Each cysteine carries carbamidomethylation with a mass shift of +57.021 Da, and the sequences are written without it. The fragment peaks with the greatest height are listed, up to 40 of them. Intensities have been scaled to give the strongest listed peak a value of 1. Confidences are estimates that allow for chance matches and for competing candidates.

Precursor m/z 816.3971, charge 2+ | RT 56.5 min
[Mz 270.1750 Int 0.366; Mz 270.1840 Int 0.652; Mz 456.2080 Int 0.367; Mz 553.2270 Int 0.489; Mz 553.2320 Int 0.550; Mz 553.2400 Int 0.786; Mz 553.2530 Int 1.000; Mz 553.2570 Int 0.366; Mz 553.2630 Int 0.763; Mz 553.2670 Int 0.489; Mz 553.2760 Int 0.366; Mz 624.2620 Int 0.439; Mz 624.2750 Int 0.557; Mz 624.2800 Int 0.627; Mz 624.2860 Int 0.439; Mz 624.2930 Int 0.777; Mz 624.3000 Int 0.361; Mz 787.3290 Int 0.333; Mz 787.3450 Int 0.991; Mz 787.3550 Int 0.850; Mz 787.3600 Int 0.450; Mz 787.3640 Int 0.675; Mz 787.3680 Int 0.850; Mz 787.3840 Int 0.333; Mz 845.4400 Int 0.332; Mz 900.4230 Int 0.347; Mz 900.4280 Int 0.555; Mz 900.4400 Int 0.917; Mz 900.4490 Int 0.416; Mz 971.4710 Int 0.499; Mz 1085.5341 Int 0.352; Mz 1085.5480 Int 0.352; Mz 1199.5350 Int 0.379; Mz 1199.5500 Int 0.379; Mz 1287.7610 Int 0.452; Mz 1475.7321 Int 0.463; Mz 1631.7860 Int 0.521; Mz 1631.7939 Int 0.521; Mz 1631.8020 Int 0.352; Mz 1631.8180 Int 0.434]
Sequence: GVLYNNAIYAPHWN
Assignment confidence: high
Modified residues: none
Chemical formula: C77H106N20O20
Matched intensity: 31%
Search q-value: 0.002
Precursor neutral mass: 1630.780 Da
Peptide ends: one end was not made by the enzyme
Peak labels:
[Mz 270.1750 Int 0.366 = none; Mz 270.1840 Int 0.652 = b(3); Mz 456.2080 Int 0.367 = y(3); Mz 553.2270 Int 0.489 = none; Mz 553.2320 Int 0.550 = none; Mz 553.2400 Int 0.786 = none; Mz 553.2530 Int 1.000 = y(4); Mz 553.2570 Int 0.366 = none; Mz 553.2630 Int 0.763 = none; Mz 553.2670 Int 0.489 = none; Mz 553.2760 Int 0.366 = none; Mz 624.2620 Int 0.439 = none; Mz 624.2750 Int 0.557 = none; Mz 624.2800 Int 0.627 = none; Mz 624.2860 Int 0.439 = y(5); Mz 624.2930 Int 0.777 = none; Mz 624.3000 Int 0.361 = none; Mz 787.3290 Int 0.333 = none; Mz 787.3450 Int 0.991 = none; Mz 787.3550 Int 0.850 = y(6); Mz 787.3600 Int 0.450 = none; Mz 787.3640 Int 0.675 = none; Mz 787.3680 Int 0.850 = none; Mz 787.3840 Int 0.333 = none; Mz 845.4400 Int 0.332 = b(8); Mz 900.4230 Int 0.347 = none; Mz 900.4280 Int 0.555 = none; Mz 900.4400 Int 0.917 = y(7); Mz 900.4490 Int 0.416 = none; Mz 971.4710 Int 0.499 = y(8); Mz 1085.5341 Int 0.352 = y(9); Mz 1085.5480 Int 0.352 = none; Mz 1199.5350 Int 0.379 = none; Mz 1199.5500 Int 0.379 = y(10); Mz 1287.7610 Int 0.452 = none; Mz 1475.7321 Int 0.463 = y(12); Mz 1631.7860 Int 0.521 = none; Mz 1631.7939 Int 0.521 = none; Mz 1631.8020 Int 0.352 = p; Mz 1631.8180 Int 0.434 = none]

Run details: Organism: Gossypium hirsutum. Recorded for this sample: material: cottonseed meal protein isolate; treatment: gossypol removal (phosphoric acid in ethanol). Digest: trypsin. Spectrometer: TripleTOF 6600.